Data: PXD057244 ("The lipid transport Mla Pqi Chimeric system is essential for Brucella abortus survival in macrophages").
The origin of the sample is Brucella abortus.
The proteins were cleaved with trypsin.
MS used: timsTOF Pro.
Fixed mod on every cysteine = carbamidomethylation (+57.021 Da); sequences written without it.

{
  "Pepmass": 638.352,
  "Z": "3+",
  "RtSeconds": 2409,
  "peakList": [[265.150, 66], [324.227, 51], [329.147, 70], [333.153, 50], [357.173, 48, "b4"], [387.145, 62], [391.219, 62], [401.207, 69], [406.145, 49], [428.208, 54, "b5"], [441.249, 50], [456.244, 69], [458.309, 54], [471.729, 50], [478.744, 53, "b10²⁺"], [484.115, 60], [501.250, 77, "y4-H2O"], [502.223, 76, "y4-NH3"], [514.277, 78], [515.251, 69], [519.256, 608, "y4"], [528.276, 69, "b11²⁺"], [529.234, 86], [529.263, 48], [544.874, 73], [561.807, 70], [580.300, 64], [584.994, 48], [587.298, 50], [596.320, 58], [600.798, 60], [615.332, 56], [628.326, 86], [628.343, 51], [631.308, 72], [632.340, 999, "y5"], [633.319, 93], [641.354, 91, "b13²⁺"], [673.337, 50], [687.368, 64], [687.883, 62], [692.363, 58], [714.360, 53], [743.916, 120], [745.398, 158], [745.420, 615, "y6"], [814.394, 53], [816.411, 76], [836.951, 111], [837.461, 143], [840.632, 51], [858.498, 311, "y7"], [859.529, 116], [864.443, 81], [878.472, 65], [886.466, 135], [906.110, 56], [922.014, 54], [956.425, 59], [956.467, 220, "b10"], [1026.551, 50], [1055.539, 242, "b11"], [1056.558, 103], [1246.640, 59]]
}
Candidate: AAVDALKDGDVLLLENTR
Conf.: 90%
Modifications: none
Calculated monoisotopic mass: 1912.0266 Da
Cleavages seen: 7 of 17
Protein: Phosphoglycerate kinase (pgk, Q9L560)
Position in protein: 101-118
Taxon: Brucella abortus
Measured neutral mass: 1912.034 Da
Order not shown by the fragments: A1-D4, L6-D10, E15-R18